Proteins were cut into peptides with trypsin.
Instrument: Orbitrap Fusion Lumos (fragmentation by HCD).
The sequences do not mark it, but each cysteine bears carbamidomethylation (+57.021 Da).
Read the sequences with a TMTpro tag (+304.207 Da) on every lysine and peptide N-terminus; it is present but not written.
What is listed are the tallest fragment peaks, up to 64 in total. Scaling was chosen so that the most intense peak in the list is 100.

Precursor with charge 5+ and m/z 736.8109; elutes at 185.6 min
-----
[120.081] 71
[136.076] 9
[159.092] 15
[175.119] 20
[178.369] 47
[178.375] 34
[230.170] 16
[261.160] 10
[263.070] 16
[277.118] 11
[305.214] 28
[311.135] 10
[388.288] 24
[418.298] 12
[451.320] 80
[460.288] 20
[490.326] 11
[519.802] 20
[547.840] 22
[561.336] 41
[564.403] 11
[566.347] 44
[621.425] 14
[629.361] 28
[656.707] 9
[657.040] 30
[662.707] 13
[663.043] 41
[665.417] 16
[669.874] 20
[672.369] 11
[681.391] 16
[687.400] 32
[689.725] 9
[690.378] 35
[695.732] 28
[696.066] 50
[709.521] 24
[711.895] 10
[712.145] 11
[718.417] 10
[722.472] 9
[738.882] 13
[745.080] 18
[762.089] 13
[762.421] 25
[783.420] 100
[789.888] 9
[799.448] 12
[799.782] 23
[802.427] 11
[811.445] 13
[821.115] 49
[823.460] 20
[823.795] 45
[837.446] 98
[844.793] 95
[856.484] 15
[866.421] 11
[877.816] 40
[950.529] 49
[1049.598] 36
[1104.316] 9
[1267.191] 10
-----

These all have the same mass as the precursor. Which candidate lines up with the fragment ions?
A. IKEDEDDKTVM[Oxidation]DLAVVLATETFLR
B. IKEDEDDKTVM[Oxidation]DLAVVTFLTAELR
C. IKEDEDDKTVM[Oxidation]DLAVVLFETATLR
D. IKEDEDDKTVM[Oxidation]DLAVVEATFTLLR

Answer: C (IKEDEDDKTVM[Oxidation]DLAVVLFETATLR). Counting the matched b and y ions gives 16 for A, 15 for B, 19 for C and 15 for D.

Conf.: near certain, 99%
Fragment annotation:
175.119	y1 +R
460.288	y4 +ATL
561.336	y5 +T
690.378	y6 +E
837.446	y7 +F
950.529	y8 +L
1049.598	y9 +V
418.298	b1 +I
490.326	b3++ +KE
547.840	b4++ +D
669.874	b6++ +ED
629.361	b8+++ +DK
663.043	b9+++ +T
696.066	b10+++ +V
745.080	b11+++ +M[Oxidation]
783.420	b12+++ +D
821.115	b13+++ +L
844.793	b14+++ +A
877.816	b15+++ +V
672.369	y6-H2O
261.160	int. LF
263.070	int. M[Oxidation]D
277.118	int. FE
120.081	immonium F
305.214	whole tag